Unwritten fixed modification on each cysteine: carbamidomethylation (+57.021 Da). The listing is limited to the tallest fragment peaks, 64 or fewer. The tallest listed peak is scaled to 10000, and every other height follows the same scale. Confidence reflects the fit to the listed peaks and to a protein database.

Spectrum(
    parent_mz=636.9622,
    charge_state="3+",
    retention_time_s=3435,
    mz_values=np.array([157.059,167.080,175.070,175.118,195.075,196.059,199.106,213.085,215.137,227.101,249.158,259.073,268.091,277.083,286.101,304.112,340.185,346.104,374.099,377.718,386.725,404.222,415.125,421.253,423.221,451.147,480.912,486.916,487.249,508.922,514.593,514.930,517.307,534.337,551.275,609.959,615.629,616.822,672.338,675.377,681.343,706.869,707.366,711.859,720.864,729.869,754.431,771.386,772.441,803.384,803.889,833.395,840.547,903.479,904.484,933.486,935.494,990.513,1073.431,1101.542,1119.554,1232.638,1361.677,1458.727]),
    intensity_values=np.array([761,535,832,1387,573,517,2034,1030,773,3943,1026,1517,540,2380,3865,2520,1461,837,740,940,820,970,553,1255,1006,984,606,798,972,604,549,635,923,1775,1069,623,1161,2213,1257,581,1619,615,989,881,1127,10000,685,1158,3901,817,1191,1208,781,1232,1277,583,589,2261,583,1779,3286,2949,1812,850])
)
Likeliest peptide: SSEM[Oxidation]PELT[Formyl]SMHTLFVR - 0.90
Modified residues: oxidation on M4 and formylation on T8
Backbone bonds with an ion: 12 of 15
Taxon: Mus musculus
Observed mass: 1907.865 Da
Peak labels: 729.869: y12++; 227.101: PE internal; 772.441: y6+; 286.101: b3-H2O+; 1119.554: y9+; 1232.638: y10+; 304.112: b3+; 277.083: EM[Oxidation] internal; 990.513: y8+; 616.822: y10++; 199.106: PE-CO internal; 1361.677: y11+; 1101.542: y9-H2O+; 534.337: y4+; 681.343: y11++; 259.073: EM[Oxidation]-H2O internal; 340.185: PEL internal; 175.118: y1+; 904.484: y7+ isotope; 672.338: y11-H2O++; 421.253: y3+; 903.479: y7+; 803.889: y13++ isotope; 615.629: p-CH4SO+++; 771.386: y13-CH4SO++; 720.864: y12-H2O++; 551.275: y9-H2O++; 451.147: b4+; 487.249: y8-NH3++; 404.222: y3-NH3+; 377.718: y6-H2O++; 517.307: y4-NH3+; 1458.727: y12+; 175.070: b2+; 386.725: y6++; 803.384: y13++; 215.137: TL internal; 157.059: b2-H2O+; 754.431: y6-H2O+; 1073.431: b10-CH4SO+

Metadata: The sample was obtained from Mus musculus. Sample conditions: material: neutrophils; treatment: fMLP; bait GST-Rac1-G15A; extract: GST-Rac1-G15A pull-down, high-pH reversed-phase fractions. Proteins were digested with trypsin. Fragment spectra were generated by HCD and measured on Orbitrap Fusion Lumos.